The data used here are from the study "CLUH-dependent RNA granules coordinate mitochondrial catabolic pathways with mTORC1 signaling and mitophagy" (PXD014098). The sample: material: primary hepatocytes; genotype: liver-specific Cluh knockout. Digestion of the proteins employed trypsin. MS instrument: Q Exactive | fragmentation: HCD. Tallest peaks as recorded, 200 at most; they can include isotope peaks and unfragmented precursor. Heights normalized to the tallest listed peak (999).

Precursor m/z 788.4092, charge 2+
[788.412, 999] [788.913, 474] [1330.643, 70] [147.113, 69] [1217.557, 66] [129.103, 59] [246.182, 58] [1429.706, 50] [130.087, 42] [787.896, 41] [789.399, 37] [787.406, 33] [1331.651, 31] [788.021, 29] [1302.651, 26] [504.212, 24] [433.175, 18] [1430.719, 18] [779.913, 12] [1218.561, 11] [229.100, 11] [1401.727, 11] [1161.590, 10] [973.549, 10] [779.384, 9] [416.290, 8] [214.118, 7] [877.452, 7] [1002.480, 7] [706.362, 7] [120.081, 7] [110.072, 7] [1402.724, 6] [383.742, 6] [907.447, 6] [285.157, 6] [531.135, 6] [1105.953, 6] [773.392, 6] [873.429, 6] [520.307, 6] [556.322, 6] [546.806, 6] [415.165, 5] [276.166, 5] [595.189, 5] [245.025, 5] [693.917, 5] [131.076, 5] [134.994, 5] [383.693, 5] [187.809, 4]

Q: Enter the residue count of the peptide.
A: It has 16 residues.

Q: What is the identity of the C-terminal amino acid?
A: Lysine (K)

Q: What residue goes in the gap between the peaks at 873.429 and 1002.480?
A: The gap equals 129.051 and corresponds to glutamate (E), which has a residue mass of 129.043.

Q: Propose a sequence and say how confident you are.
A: [Gln->pyro-Glu]-QYSAAVGRGESAGIVK, 0.99

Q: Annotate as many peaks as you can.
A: y1 (147.113), y2 (246.182), y4 (416.290), y10 (973.549), b4 (433.175), b5 (504.212), b9 (873.429), b10 (1002.480), b13 (1217.557), b14 (1330.643), b15 (1429.706), y1-18 (129.103), y1-17 (130.087), b4-18 (415.165), b15-18^2 (706.362), a14 (1302.651), a15 (1401.727), prec-17^2 (779.913), prec^2 (788.412), prec^2 M+1 (788.913), b13 M+1 (1218.561), b14 M+1 (1331.651), a15 M+1 (1402.724), b15 M+1 (1430.719)

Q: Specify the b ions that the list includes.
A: b4, b5, b9, b10, b13, b14 and b15.